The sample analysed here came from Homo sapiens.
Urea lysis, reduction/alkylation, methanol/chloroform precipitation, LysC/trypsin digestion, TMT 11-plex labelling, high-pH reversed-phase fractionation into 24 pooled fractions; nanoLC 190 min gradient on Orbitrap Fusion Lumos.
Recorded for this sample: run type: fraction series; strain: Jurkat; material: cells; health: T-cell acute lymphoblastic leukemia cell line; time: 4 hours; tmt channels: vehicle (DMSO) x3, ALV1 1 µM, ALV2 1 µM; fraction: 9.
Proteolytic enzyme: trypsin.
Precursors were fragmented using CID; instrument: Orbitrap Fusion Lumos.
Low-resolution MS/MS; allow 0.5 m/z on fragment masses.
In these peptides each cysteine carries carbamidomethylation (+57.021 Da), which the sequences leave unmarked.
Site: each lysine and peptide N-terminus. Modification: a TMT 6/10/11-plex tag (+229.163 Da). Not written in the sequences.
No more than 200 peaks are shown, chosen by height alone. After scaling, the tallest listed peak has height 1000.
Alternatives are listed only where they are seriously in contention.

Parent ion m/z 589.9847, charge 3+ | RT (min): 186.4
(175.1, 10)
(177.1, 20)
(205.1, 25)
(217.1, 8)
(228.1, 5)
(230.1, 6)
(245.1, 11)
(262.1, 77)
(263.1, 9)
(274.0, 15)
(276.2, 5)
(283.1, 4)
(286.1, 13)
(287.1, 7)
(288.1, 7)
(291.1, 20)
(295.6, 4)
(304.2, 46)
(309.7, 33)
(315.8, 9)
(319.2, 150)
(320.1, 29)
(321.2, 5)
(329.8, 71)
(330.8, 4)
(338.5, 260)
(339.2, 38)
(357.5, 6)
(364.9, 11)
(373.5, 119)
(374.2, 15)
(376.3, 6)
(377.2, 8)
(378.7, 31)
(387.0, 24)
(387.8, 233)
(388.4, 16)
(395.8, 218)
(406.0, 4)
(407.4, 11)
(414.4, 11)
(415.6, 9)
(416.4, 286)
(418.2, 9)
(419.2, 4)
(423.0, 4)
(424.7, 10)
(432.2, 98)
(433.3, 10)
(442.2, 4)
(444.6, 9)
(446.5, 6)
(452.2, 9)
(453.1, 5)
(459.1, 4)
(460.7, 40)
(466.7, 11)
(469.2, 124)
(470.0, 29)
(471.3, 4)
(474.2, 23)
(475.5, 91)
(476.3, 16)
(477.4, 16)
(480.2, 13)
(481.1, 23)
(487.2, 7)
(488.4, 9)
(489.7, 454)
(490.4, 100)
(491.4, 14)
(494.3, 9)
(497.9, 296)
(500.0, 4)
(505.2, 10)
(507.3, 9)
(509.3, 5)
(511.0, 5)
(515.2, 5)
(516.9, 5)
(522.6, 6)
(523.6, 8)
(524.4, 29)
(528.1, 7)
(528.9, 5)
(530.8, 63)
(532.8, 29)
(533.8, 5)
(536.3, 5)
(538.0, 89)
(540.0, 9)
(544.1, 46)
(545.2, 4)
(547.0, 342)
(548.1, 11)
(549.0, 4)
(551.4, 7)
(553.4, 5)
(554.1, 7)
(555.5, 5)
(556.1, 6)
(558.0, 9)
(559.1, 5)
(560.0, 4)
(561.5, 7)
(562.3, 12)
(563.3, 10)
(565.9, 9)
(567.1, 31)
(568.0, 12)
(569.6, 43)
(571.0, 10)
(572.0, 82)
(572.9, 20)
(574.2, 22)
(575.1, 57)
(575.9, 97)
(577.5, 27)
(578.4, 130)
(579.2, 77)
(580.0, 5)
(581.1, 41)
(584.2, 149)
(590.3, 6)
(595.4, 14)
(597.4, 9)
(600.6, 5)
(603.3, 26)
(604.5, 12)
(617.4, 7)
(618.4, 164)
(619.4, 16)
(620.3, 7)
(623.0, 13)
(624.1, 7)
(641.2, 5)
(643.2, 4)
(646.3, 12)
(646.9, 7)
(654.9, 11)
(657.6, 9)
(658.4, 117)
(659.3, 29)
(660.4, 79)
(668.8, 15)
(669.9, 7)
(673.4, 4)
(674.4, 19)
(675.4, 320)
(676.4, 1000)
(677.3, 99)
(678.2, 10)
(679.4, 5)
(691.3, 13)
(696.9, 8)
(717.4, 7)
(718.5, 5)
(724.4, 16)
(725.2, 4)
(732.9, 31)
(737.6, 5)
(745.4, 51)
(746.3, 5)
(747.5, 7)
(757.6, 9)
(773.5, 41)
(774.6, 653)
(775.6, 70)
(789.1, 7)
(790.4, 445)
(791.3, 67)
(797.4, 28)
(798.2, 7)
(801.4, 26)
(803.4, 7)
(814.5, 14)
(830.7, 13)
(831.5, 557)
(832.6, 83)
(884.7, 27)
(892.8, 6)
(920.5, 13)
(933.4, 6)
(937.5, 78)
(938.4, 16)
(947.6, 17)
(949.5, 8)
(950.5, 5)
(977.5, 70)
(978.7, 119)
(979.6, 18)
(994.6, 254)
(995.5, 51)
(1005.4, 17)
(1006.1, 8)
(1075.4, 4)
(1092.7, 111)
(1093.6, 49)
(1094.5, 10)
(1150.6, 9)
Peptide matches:
  FLQGVGFNPFQER [confident]
Formula: C80[13C]4H123N20[15N]O21
Monoisotopic mass: 1766.9307 Da
Precursor error: +0.9 ppm
Protein match: Helicase ARIP4 (RAD54L2, Q9Y4B4)
Protein's organism: Homo sapiens
Order not shown by the fragments: F1-L2, P9-F10
Ion assignments: y2 304.2; b4++ or y5++ 338.5; y6++ 395.8; b6++ 416.4; y3 432.2; y3 isotope 433.3; y7++ 469.2; b7++ 489.7; b2 490.4; b2 isotope 491.4; y8++ 497.9; b8-H2O++ 538.0; b8++ 547.0; y10++ 575.9; p-H2O+++ 584.2; b3 618.4; b3 isotope 619.4; b4-NH3 or y5-H2O 658.4; b4 675.4; y5 676.4; y5 isotope 677.3; b11++ 732.9; b5 774.6; b5 isotope 775.6; y6 790.4; y6 isotope 791.3; b12++ 797.4; b6 831.5; b6 isotope 832.6; y7 937.5; y7 isotope 938.4; b7 978.7; b7 isotope 979.6; y8 994.6; y8 isotope 995.5; b8 1092.7